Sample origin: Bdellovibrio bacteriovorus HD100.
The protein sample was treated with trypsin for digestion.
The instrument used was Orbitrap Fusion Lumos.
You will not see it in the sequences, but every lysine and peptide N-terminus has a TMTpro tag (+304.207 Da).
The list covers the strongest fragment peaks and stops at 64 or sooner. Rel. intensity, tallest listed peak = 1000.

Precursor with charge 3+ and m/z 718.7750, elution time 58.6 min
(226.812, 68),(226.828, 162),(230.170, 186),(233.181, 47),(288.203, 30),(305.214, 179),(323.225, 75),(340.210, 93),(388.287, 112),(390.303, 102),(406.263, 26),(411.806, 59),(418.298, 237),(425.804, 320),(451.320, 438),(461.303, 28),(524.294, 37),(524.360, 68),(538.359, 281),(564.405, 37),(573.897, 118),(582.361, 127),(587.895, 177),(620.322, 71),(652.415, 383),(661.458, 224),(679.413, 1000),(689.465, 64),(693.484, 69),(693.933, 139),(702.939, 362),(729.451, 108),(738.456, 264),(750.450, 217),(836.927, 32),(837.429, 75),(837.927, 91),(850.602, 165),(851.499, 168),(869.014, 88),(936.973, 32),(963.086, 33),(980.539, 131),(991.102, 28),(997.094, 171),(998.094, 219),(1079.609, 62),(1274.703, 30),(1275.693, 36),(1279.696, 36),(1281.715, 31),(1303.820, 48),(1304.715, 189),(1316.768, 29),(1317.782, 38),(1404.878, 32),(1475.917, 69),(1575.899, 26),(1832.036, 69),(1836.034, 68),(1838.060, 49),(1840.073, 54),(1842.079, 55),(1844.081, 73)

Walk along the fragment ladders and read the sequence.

Neutral mass 2153.303 Da (precursor m/z 718.7750, 3+).

y ladder, read from the C-terminal end, beginning with water plus a proton (19.018):
y1 451.320: +432.302 = K(+304.21)
y2 582.361: +131.041 = M
y3 679.413: +97.052 = P
y4 750.450: +71.037 = A
y5 851.499: +101.049 = T
y6 980.539: +129.040 = E
y7 1079.609: +99.070 = V
y9 1304.715: +225.106 = a gap, perhaps P + Q
Interval from the last y ion to the full peptide (MH+): 849.60 = a gap, perhaps K(+304.21) + L/I, after taking off the terminal +304.21

With a proton (1.007) as the starting point, the b ladder from the N-terminus reads:
b1 418.298: +417.291 = L/I with the terminal +304.21
b2 850.602: +432.304 = K(+304.21)
b? 1303.820: +453.218 = an open gap
b? 1404.878: +101.058 = T
b? 1475.917: +71.039 = A
From the last b ion up to MH+ less water: 660.38 = an open gap

These singly charged ions give only part of the sequence: LK<gap 225.106>VETAPMK. I and L are not distinguished.

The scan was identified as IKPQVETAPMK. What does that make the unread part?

Gap 225.106 -> PQ (225.111)
Total: 2153.306 Da calculated, 2153.303 Da from the precursor.

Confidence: firm
Annotation: 679.413 is y3 | 451.320 is y1 | 652.415 is b6^2 | 702.939 is b7^2 | 425.804 is b2^2 | 538.359 is b4^2 | 738.456 is b8^2 | 418.298 is b1 | 750.450 is y4 | 1304.715 is y9 | 305.214 is whole tag | 587.895 is b5^2 | 851.499 is y5 | 850.602 is b2 | 693.933 is b7-H2O^2 | 980.539 is y6 | 582.361 is y2 | 729.451 is b8-H2O^2 | 390.303 is a1 | 340.210 is y3^2 | 869.014 is y10^2 | 1475.917 is b8 | 1079.609 is y7 | 1303.820 is b6 | 1404.878 is b7